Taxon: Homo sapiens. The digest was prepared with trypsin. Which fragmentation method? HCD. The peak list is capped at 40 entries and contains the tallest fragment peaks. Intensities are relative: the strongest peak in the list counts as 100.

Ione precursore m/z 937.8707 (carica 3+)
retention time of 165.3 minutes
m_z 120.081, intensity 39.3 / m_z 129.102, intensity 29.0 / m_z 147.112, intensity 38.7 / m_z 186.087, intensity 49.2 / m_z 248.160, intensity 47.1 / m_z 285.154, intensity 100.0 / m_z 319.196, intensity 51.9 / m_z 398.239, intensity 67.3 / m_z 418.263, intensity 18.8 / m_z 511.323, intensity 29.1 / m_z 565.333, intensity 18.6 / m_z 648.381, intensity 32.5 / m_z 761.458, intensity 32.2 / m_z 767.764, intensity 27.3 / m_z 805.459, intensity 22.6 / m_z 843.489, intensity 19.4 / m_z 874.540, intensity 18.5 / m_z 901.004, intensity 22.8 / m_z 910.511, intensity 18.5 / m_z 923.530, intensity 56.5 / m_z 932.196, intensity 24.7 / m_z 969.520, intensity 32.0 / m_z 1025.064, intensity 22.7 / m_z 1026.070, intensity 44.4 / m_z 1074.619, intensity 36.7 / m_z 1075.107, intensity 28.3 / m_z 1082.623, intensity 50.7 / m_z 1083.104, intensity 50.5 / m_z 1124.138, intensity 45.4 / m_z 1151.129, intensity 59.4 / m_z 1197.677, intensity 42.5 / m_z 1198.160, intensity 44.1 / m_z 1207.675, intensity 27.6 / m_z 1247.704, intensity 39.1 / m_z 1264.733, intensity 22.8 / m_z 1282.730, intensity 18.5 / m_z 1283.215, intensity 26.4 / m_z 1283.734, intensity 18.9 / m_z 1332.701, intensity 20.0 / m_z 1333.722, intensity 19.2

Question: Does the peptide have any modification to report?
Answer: Yes. Modification(s): carbamylation on the N-terminus.

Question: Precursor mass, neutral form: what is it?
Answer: Computed: 2810.590 Da. Method: (m/z − 1.00728) × 3.

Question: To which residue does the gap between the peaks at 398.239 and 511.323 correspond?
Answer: Gap: 113.084 | Match: leucine or isoleucine (L/I) | Residue mass: 113.084

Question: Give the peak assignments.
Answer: [(147.112, "y1 +K"), (248.160, "y2 +T"), (319.196, "y3 +A"), (418.263, "y4 +V"), (565.333, "y5 +F"), (1332.701, "y12"), (901.004, "y16^2+"), (969.520, "y17^2+ +H"), (1026.070, "y18^2+ +L"), (1082.623, "y19^2+ +L"), (1151.129, "y20^2+ +H"), (1207.675, "y21^2+ +L"), (186.087, "b2 +[+43.0058]-AA"), (285.154, "b3 +V"), (398.239, "b4 +L"), (511.323, "b5 +L"), (648.381, "b6 +H"), (761.458, "b7 +L"), (874.540, "b8 +L"), (910.511, "b16^2+"), (1025.064, "b18^2+ +QT"), (1074.619, "b19^2+ +V"), (1124.138, "b20^2+ +V"), (1197.677, "b21^2+ +F"), (1282.730, "b23^2+ +VA"), (129.102, "y1-H2O"), (932.196, "parent-NH3^3+"), (120.081, "Imm-F")]

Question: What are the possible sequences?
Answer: [+43.0058]-AAVLLHLLHNVVRPQDQTVVFVATK (confidence 99%)

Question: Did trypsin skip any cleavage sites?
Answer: Zero missed sites.

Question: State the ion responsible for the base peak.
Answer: m/z: 285.154 | Ion: b3 | Description: the first 3 residues (AAV), charge 1+

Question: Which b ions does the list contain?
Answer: b2, b3, b4, b5, b6, b7, b8, b16, b18, b19, b20, b21 and b23.